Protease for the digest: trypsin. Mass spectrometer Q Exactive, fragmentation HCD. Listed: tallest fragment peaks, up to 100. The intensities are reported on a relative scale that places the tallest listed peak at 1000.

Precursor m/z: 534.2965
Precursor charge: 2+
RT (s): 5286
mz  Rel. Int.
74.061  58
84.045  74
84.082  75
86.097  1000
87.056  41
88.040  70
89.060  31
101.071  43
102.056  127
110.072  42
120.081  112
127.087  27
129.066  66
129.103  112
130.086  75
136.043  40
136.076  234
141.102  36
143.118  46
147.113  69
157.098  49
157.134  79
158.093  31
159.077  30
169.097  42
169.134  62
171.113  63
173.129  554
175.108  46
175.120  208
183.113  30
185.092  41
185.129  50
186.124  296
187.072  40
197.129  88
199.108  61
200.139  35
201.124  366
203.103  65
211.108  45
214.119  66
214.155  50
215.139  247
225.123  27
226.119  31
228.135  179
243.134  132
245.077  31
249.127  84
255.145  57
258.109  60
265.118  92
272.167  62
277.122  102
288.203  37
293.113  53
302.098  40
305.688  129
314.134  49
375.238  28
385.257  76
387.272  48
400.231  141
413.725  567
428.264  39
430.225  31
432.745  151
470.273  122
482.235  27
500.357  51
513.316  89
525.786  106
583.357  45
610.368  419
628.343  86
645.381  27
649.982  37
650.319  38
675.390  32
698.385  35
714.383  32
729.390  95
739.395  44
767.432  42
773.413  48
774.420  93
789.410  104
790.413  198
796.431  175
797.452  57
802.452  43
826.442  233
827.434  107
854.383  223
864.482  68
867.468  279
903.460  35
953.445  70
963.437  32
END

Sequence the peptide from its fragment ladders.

With a charge of 2+, the precursor at m/z 534.2965 amounts to 1066.578 Da as a neutral molecule.

For the y series, read from the C-terminus and start from water plus a proton (19.018):
y1 175.120: +156.102 = R
y2 288.203: +113.083 = L/I
y3 385.257: +97.054 = P
y4 513.316: +128.059 = Q
y5 610.368: +97.052 = P
y? 796.431: +186.063 = a gap that could be W, or A + D, or E + G
y? 867.468: +71.037 = A
From the last y ion to the whole peptide (MH+): 200.12 = a gap that could be L/I + S, or T + V

So far the sequence reads <200.12>A<186.063>PQPLR, with masses in place of the unread parts. L is written for L/I.

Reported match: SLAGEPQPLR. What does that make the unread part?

The gap of 200.12 is SL, calculated 200.116.
The gap of 186.063 is GE, calculated 186.064.
Total: 1066.577 Da calculated, 1066.578 Da from the precursor.

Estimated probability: 0.99
Fragment matches:
84.045: immonium E-H2O
86.097: immonium L/I
101.071: immonium Q
102.056: immonium E
158.093: y1-NH3
173.129: a2
175.120: y1
183.113: b2-H2O
201.124: b2
258.109: int(AGE)
288.203: y2
305.688: y5 2+
385.257: y3
513.316: y4
525.786: precursor-NH3 2+
610.368: y5
796.431: y7
867.468: y8